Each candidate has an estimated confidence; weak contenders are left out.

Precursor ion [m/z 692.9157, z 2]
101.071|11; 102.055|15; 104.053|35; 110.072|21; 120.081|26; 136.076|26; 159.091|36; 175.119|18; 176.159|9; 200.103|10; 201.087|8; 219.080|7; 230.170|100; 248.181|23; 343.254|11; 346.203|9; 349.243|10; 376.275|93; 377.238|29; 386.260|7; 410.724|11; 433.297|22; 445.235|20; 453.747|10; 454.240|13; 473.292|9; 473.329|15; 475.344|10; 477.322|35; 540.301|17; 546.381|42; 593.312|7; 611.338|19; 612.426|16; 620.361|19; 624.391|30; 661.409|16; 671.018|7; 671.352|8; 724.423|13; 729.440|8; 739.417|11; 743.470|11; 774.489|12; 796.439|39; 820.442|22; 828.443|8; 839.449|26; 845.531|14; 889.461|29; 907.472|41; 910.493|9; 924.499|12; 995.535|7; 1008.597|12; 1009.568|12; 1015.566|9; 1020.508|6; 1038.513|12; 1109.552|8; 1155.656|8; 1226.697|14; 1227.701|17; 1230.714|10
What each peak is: 376.275: y1 +K(+229.16), 475.344: y2 +V, 546.381: y3 +A, 661.409: y4 +D, 774.489: y5 +I, 845.531: y6 +A, 1008.597: y7 +Y, 377.238: b1 +(+229.16)-F, 540.301: b2 +Y, 611.338: b3 +A, 724.423: b4 +I, 839.449: b5 +D, 910.493: b6 +A, 349.243: a1, 120.081: immonium F, 136.076: immonium Y, 230.170: cleaved tag
Best hit: (+229.16)-FYAIDAVK(+229.16)
Posterior probability: 0.99
PTMs: a TMT 6/10/11-plex tag on the N-terminus and a TMT 6/10/11-plex tag on K8; Calculated mass: 1383.8168 Da; Precursor mass error: +0.0 ppm; From protein: Pyruvate:ferredoxin oxidoreductase (nifJ, A0ABX6NC80); Species: Oceanidesulfovibrio marinus; Neutral mass: 1383.817 Da; Stretches of unproven order: none

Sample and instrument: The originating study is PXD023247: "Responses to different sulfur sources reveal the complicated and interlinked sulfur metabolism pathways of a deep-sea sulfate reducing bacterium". Organism: Oceanidesulfovibrio marinus. Recorded for this sample: run type: fraction series; strain: CS1; material: cells. Proteolysis: trypsin. Recorded with HCD fragmentation (instrument: Q Exactive Plus).